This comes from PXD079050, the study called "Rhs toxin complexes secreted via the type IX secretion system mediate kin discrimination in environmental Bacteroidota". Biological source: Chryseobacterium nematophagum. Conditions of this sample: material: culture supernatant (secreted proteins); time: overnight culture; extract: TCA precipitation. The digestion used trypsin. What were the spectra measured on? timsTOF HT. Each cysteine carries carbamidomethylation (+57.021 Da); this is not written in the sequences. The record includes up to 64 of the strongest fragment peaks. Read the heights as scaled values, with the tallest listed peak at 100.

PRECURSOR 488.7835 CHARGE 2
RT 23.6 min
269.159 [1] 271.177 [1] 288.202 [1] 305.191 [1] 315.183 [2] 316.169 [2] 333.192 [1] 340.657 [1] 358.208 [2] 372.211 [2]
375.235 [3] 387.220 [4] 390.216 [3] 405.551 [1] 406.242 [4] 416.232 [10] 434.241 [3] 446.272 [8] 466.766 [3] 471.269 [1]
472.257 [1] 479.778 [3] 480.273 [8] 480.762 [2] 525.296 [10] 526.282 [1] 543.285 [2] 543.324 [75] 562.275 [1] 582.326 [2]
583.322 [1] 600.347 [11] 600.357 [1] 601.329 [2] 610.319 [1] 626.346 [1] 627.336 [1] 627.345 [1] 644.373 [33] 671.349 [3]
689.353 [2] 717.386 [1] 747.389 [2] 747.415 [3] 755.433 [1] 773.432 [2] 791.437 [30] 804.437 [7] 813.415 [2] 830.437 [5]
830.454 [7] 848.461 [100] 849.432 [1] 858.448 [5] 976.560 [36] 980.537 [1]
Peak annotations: 288.20 = y2 +IR | 375.24 = y3 +S | 446.27 = y4 +A | 543.32 = y5 +P | 644.37 = y6 +T | 791.44 = y7 +F | 848.46 = y8 +G | 333.19 = b3 +KGF | 434.24 = b4 +T | 689.35 = b7 +PAS | 271.18 = y2-NH3 | 358.21 = y3-NH3 | 627.35 = y6-NH3 | 773.43 = y7-H2O | 387.22 = y7-H2O²⁺ | 830.45 = y8-H2O | 315.18 = b3-H2O | 316.17 = b3-NH3 | 416.23 = b4-H2O | 671.35 = b7-H2O | 406.24 = a4 | 479.78 = p-H2O²⁺ | 480.27 = p-NH3²⁺ | 976.56 = p
Candidate sequences: {"KGFTPASIR": "99%"}
Calculated monoisotopic mass: 975.5502 Da; Precursor mass error: +2.3 ppm; Explained intensity: 81%; Backbone bonds with an ion: 7 of 8; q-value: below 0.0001; Neutral mass: 975.552 Da